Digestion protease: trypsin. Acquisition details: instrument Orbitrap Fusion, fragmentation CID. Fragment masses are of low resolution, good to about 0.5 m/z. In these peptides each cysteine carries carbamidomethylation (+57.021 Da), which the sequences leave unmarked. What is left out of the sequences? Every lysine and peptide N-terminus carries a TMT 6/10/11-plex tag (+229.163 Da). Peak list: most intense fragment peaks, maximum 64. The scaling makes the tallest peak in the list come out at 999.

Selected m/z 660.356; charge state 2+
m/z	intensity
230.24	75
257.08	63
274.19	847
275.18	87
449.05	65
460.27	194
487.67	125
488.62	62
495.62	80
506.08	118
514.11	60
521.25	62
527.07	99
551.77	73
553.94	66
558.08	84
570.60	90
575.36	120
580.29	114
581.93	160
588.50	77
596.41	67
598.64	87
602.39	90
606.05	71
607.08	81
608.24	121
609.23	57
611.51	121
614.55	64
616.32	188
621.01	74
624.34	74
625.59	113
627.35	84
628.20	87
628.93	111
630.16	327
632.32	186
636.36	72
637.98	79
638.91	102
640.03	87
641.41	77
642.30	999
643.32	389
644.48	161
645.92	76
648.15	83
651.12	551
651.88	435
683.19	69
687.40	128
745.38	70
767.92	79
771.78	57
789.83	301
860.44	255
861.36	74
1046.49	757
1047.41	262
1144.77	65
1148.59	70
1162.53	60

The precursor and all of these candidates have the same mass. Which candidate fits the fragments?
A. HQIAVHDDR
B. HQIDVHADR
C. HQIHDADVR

C - HQIHDADVR. Match counts for b and y ions: 3 for A, 2 for B and 9 for C.

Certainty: 0.85
Peak identities: [(257.08, "y2-NH3"), (274.19, "y2"), (460.27, "y4"), (575.36, "y5"), (580.29, "a3"), (608.24, "b3"), (609.23, "b3+i"), (651.12, "precursor-H2O²⁺"), (745.38, "b4"), (860.44, "b5"), (861.36, "b5+i"), (1046.49, "b7"), (1047.41, "b7+i")]